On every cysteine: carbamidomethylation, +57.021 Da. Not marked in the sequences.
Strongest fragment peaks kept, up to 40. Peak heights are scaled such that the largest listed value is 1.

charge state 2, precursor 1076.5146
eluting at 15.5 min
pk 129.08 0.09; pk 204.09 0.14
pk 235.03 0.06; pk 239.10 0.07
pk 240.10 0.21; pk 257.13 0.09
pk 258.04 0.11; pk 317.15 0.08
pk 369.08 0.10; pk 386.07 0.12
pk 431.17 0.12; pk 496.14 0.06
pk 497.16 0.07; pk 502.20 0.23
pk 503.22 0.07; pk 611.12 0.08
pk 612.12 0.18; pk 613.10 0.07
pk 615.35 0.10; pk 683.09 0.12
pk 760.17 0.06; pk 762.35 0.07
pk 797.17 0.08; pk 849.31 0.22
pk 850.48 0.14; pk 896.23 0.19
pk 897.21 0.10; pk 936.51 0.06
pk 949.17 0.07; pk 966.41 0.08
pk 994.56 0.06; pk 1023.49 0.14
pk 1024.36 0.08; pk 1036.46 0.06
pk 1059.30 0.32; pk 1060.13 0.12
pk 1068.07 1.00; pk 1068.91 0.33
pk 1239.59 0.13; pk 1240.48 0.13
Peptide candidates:
* QQEQDANVSESSPHIANIGK, 99%
Modifications: none | Elemental formula: C88H142N28O35 | Calculated monoisotopic mass: 2151.0192 Da | Bond coverage: 12 of 19 | From protein: F-actin-capping protein subunit beta (cpb, P48603) | Residues: 196-215 | Taxon: Drosophila melanogaster
Ion assignments: y2 (204.09); y3 (317.15); y4 (431.17); y5 (502.20); y6 (615.35); y8 (849.31); y9 (936.51); y10 (1023.49); y12 (1239.59); y15^2 (762.35); b2 (257.13); b3 (386.07); y1-H2O (129.08); b2-H2O (239.10); b2-NH3 (240.10); b3-NH3 (369.08); b4-H2O (496.14); b4-NH3 (497.16); b5-H2O (611.12); b5-NH3 (612.12); b6-NH3 (683.09); b7-NH3 (797.17); b8-NH3 (896.23); b5-NH3 13C (613.10); y8 13C (850.48); b8-NH3 13C (897.21); y10 13C (1024.36)

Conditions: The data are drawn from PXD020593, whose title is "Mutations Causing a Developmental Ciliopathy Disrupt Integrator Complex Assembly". Organisms in this study: Drosophila melanogaster and Homo sapiens. The peptides come from proteins digested with trypsin. The mass spectrometer was Orbitrap Fusion. Expect fragment mass errors of up to 0.5 m/z.